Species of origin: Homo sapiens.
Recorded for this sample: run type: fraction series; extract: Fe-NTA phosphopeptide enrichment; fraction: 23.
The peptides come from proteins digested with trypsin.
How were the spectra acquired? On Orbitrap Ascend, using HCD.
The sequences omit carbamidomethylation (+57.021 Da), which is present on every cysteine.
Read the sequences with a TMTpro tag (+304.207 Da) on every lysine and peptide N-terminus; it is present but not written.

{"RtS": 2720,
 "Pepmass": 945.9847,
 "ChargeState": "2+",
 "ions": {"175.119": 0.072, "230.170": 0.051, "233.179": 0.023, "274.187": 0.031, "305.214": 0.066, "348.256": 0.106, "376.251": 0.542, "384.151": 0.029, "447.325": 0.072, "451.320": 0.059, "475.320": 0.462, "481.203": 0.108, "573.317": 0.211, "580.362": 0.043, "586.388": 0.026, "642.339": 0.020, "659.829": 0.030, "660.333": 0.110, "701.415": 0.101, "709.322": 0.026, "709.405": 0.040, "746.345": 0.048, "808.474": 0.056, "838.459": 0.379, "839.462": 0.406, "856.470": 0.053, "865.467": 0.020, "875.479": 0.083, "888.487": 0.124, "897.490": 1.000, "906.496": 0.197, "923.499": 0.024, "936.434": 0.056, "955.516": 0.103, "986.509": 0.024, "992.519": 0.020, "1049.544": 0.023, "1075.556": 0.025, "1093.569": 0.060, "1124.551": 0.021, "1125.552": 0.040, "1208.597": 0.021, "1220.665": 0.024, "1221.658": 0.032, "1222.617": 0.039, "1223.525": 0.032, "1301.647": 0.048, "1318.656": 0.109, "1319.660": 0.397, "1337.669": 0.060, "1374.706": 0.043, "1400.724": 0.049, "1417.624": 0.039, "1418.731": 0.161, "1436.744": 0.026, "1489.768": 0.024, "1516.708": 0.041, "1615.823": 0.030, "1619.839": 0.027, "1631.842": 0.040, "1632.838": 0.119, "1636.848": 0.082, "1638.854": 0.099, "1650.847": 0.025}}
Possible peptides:
1) AVPPGNDPVS(+79.97)PAMVR (confidence 0.90)
Bond coverage: 6 of 14
Taxon: Homo sapiens
Measured neutral mass: 1889.955 Da
Stretches of unproven order: P3-D7, P8-S10, P11-M13
Identified fragments:
ion	m/z
y1	175.119
y2	274.187
y5	573.317
y8	936.434
b1	376.251
b2	475.320
b7	955.516
y6-H3PO4	642.339
y8-H3PO4	838.459
y11-H3PO4	1124.551
y13-H3PO4 2+	659.829
b10-H3PO4	1220.665
a1	348.256
a2	447.325
int(PGND)	384.151
int(PPGND)	481.203
cleaved tag	305.214
y8-H3PO4 iso1	839.462
b10-H3PO4 iso1	1221.658